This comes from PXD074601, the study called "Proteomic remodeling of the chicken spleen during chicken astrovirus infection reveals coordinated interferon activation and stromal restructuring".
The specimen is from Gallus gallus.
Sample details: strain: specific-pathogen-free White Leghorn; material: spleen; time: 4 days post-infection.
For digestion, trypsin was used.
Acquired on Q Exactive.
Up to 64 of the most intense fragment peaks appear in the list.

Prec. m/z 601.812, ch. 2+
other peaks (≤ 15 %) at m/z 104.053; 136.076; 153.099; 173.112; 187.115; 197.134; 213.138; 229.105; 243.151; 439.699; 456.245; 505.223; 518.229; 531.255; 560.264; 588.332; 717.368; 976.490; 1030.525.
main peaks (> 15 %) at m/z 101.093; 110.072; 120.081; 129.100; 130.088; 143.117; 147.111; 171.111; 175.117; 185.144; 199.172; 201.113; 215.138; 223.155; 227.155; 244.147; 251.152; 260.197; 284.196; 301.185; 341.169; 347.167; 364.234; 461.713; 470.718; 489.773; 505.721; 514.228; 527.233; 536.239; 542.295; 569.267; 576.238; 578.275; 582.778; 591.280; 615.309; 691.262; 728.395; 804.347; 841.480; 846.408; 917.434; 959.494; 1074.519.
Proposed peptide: KDLEEWNLR
Match confidence: 90%
Modifications: none
Formula: C53H83N15O17
Cleavages seen: 6 of 8
Marked peaks: 175.117 y1 | 588.332 y4 | 717.368 y5 | 846.408 y6 | 959.494 y7 | 1074.519 y8 | 615.309 b5
Likely also present: AVIILDNDGDR (2+, m/z 600.81): 171.111 b2 | 284.196 b3 | 347.167 y3 | 576.238 y5 | 691.262 y6 | 804.347 y7 | 917.434 y8